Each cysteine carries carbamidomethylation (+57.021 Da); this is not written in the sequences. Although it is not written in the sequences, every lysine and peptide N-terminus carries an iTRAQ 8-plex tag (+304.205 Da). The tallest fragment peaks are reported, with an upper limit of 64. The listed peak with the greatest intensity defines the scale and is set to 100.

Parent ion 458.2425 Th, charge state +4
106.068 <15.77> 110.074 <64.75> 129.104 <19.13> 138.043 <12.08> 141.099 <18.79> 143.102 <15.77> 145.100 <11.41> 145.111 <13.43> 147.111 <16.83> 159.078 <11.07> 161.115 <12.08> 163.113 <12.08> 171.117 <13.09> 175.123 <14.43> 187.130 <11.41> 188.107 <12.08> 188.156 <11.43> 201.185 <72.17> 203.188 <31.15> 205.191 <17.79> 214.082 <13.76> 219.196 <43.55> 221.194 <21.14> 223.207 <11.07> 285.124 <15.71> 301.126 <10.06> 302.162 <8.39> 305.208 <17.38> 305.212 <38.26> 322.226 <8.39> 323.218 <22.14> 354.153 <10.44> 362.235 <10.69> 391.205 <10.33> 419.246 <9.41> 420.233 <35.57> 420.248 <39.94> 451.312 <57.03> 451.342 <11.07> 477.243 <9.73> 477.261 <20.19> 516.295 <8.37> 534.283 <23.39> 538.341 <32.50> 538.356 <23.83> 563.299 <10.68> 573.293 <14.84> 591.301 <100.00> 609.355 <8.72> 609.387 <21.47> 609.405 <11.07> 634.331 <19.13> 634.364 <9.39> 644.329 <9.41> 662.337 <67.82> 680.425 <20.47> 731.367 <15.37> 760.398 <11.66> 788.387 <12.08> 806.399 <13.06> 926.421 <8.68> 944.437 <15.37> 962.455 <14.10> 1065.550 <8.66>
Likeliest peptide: DGGGASGSSAVAASK
Probability correct: 99%
Alternative assignments: n/a
Modifications: only the fixed ones
Calculated mass: 1828.9740 Da
Precursor error: -18.1 ppm
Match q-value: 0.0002
Protein: Protein kinase domain-containing protein (Ahy_B07g087551, A0A444YCG7)
Measured neutral mass: 1828.941 Da
Residues the ladder does not order: S6-G7, S8-V11
Fragment assignments:
whole tag 305.212
b1+ 420.233
y1+ 451.312
b2+ 477.261
b3+ 534.283
y2+ 538.356
b4-H2O+ 573.293
b4+ 591.301
y3+ 609.387
b5-H2O+ 644.329
b5+ 662.337
y4+ 680.425
b6-H2O+ 731.367
b7-H2O+ 788.387
b7+ 806.399
b9-H2O+ 962.455

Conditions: The material is from Arachis hypogaea. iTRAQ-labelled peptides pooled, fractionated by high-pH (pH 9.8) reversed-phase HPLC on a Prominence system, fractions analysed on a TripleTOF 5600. Recorded for this sample: run type: fraction series; material: shell; extract: high-pH reversed-phase peptide fraction; itraq channels: mixed treatment conditions. The protease used was trypsin. The experiment used TripleTOF 5600 as its mass spectrometer.